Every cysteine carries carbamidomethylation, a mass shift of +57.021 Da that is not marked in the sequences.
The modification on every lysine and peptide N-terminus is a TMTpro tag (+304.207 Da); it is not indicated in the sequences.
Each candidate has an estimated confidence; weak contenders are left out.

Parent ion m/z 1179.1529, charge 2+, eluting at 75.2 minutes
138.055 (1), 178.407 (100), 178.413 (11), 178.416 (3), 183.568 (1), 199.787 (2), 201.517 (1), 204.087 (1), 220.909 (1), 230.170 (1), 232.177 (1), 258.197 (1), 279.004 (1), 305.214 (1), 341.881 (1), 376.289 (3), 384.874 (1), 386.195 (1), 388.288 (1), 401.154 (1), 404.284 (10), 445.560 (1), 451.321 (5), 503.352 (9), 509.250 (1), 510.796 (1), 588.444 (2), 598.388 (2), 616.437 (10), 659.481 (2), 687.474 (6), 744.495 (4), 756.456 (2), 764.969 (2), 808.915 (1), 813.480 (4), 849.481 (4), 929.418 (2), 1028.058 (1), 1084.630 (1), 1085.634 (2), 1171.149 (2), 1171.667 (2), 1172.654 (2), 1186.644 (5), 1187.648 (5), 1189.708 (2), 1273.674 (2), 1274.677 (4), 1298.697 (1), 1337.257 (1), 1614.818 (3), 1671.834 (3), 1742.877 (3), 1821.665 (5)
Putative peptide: VVIAGPQDSPFEGGTFK 99%
Chemical formula: C96[13C]14H171N21[15N]4O31
Protein: Ubiquitin-conjugating enzyme E2 N (UBE2N, P61088)
Protein positions: 37-53
Species: Homo sapiens
Specificity: one end was not made by the enzyme
Order not shown by the fragments: P6-D8, P10-E12, G14-T15
Identified fragments:
  305.214 intact tag
  376.289 a_1
  404.284 b_1
  451.321 y_1
  503.352 b_2
  588.444 a_3
  598.388 y_2
  616.437 b_3
  659.481 a_4
  687.474 b_4
  744.495 b_5
  756.456 y_4
  813.480 y_5
  1084.630 b_8
  1171.667 b_9
  1186.644 y_8
  1187.648 y_8 isotope
  1273.674 y_9

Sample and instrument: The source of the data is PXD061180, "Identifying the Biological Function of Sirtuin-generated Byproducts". The sample was obtained from Homo sapiens. The sample: strain: HCT116; material: cell lysate; extract: soluble fraction after 48-58 °C heat gradient; multiplexed treatments: water control, O-acetyl-ADP-ribose, ADP-ribose, nicotinamide, NAD, AMP (1 mM each). Protein cleavage by trypsin. The mass spectrometer used was Orbitrap Fusion Lumos, with HCD as the fragmentation method.